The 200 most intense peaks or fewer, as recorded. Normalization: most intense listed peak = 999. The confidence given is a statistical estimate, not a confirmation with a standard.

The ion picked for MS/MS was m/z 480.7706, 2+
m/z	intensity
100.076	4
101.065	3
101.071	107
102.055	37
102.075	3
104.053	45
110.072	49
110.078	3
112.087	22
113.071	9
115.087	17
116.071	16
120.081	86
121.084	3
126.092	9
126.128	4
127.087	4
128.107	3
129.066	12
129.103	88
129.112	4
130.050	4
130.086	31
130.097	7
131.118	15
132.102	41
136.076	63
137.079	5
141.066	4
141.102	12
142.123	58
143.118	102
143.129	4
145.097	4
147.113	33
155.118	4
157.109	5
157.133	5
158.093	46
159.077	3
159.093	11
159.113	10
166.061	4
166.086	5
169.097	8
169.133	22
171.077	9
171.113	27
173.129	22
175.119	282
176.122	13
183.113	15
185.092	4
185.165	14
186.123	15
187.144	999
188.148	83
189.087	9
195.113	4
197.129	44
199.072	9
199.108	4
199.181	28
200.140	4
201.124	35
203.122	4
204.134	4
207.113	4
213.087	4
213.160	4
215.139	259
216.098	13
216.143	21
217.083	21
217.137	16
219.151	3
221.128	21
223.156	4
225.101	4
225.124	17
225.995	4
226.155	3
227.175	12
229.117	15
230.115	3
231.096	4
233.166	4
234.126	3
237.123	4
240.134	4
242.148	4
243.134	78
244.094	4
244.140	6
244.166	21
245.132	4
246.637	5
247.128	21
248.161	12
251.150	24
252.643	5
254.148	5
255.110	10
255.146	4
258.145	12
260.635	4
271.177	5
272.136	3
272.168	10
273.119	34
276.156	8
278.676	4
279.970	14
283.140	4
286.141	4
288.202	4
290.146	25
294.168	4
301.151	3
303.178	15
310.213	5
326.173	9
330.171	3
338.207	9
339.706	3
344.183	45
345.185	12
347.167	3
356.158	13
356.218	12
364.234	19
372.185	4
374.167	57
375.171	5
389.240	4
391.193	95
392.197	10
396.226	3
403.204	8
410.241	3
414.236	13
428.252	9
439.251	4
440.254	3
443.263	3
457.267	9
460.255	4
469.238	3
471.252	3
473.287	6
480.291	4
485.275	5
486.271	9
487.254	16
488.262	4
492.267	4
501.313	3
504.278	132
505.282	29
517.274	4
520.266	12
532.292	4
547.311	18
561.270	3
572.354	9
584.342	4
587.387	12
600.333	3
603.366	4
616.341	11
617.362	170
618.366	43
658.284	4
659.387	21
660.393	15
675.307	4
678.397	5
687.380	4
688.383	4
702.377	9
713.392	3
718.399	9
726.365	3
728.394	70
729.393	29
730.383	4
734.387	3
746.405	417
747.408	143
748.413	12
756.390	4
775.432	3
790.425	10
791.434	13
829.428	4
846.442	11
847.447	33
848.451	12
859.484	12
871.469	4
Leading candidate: TIEIITDR
Certainty: 99%
PTMs: none; Chemical formula: C41H73N11O15; Bond coverage: 7 of 7; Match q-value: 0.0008; Protein match: Heterogeneous nuclear ribonucleoproteins A2/B1 (HNRNPA2B1, P22626); Position in protein: 140-147; Measured neutral mass: 959.527 Da
Ion assignments:
ion	m/z
E immonium	102.06
R-NH3 immonium	112.09
R immonium	129.11
y1-H2O	157.11
y1-NH3	158.09
y1	175.12
y1 13C	176.12
a2	187.14
a2 13C	188.15
int. TD-CO	189.09
b2-H2O	197.13
int. TD-H2O	199.07
int. II-CO	199.18
b2	215.14
b2 13C	216.14
int. TD	217.08
int. IE-H2O	225.12
int. II	227.18
int. IE	243.13
int. IE 13C	244.14
y4²⁺	252.64
y2-H2O	272.14
y2-NH3	273.12
y2	290.15
b3-H2O	326.17
int. IEI-H2O	338.21
b3	344.18
b3 13C	345.19
int. IEI	356.22
y3-NH3	374.17
y3-NH3 13C	375.17
y3	391.19
y3 13C	392.20
b4-H2O	439.25
b4	457.27
y4-H2O	486.27
y4-NH3	487.25
y4-NH3 13C	488.26
y4	504.28
y4 13C	505.28
y5-NH3	600.33
y5	617.36
y5 13C	618.37
y6-H2O	728.39
y6-H2O 13C	729.39
y6	746.41
y6 13C	747.41
y6 13C2	748.41
y7	859.48

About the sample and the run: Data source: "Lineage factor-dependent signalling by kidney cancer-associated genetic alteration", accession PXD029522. Organism(s): Homo sapiens. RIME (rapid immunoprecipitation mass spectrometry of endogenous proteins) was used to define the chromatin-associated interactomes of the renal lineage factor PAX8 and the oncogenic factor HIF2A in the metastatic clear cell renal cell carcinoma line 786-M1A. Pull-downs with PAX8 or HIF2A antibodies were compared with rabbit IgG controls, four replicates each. The proteins underwent trypsin digestion. MS2 spectra: HCD, acquired on Q Exactive.